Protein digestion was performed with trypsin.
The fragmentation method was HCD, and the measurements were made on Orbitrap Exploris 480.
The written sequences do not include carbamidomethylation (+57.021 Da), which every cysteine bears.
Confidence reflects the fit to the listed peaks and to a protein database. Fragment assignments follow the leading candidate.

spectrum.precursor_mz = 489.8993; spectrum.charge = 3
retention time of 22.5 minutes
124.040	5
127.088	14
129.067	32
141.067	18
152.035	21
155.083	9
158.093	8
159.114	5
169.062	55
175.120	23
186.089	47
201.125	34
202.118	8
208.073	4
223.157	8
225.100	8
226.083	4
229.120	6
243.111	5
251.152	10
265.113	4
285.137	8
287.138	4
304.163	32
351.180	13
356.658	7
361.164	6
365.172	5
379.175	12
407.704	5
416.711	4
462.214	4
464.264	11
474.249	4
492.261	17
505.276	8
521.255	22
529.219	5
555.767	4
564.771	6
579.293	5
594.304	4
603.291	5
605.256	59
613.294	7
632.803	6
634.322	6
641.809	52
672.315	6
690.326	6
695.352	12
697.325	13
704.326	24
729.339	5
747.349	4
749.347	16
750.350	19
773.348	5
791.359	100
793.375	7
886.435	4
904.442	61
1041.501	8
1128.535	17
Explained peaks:
- 127.088: GP-CO internal
- 155.083: GP internal
- 158.093: a2
- 169.062: b2-NH3
- 175.120: y1
- 186.089: b2
- 201.125: LS internal
- 223.157: HL-CO internal
- 225.100: b3-H2O
- 226.083: b3-NH3
- 243.111: b3
- 251.152: HL internal
- 287.138: y2-NH3
- 304.163: y2
- 379.175: GPSH internal
- 521.255: y9^2
- 555.767: y10-H2O^2
- 564.771: y10^2
- 605.256: y5
- 613.294: y11^2
- 632.803: y12-H2O^2
- 641.809: y12^2
- 697.325: y13-NH3^2
- 704.326: y6
- 747.349: b8-NH3
- 773.348: y7-H2O
- 791.359: y7
- 886.435: y8-H2O
- 904.442: y8
- 1041.501: y9
- 1128.535: y10
Peptide: GQGPSHLSVDGEER
Posterior probability: 99%
Other contenders: n/a
Modified residues: none
Molecular formula: C59H94N20O24
Precursor mass error: +0.7 ppm
Explained intensity: 70%
Bond coverage: 10 of 13
Neutral mass: 1466.676 Da
Order not shown by the fragments: G1-Q2, D10-E12